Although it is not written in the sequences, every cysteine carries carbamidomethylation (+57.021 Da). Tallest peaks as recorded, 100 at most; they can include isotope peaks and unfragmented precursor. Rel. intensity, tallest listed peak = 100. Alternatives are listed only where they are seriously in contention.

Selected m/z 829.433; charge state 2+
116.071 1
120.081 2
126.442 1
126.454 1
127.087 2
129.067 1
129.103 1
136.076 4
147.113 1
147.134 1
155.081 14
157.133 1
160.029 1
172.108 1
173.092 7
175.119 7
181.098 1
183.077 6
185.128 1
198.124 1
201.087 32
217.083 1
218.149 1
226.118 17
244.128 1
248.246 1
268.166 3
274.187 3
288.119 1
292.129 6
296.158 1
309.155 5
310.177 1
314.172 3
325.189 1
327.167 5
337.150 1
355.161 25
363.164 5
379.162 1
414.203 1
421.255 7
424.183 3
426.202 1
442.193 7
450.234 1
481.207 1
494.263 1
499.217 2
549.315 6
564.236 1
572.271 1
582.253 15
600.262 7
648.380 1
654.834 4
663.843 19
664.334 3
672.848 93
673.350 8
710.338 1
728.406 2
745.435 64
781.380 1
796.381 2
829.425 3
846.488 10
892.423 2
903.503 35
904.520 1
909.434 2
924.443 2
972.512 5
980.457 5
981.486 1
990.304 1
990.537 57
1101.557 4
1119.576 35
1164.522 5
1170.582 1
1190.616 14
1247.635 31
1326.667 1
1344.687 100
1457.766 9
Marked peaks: 175.119 = y1+; 274.187 = y2+; 421.255 = y3+; 549.315 = y4+; 648.380 = y5+; 745.435 = y6+; 846.488 = y7+; 903.503 = y8+; 990.537 = y9+; 1119.576 = y10+; 1190.616 = y11+; 1247.635 = y12+; 1344.687 = y13+; 672.848 = y13++; 1457.766 = y14+; 201.087 = b2+; 314.172 = b3+; 728.406 = y6-NH3+; 663.843 = y13-H2O++; 664.334 = y13-NH3++; 183.077 = b2-H2O+; 296.158 = b3-H2O+; 450.234 = b5-H2O+; 173.092 = a2+; 829.425 = precursor++; 127.087 = int(PG-CO); 129.067 = int(GA); 155.081 = int(PG); 157.133 = int(AI-CO); 185.128 = int(AI); 217.083 = int(ES); 226.118 = int(PGA); 268.166 = int(IPG); 288.119 = int(AES); 325.189 = int(PVQ); 355.161 = int(PGAE); 442.193 = int(PGAES); 499.217 = int(PGAESG); 120.081 = immonium F; 673.350 = y13++ M+1
Proposed peptide: EAIPGAESGTPVQFVR
Est. probability: 0.99
Modified residues: none
Source protein: Uncharacterized protein (SMACR_08229, A0A8S8ZHP3)
Order not shown by the fragments: E1-A2

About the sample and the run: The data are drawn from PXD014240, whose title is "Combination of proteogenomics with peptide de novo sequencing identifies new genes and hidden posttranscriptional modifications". The material is from Sordaria macrospora. Sample details: strain: R19027 (wild type); genotype: wild type; genome: PRJNA391581; material: mycelium; time: 7 days; medium: BMM liquid medium; method: trypsin digestion, pH 8. Proteins were cut into peptides with trypsin.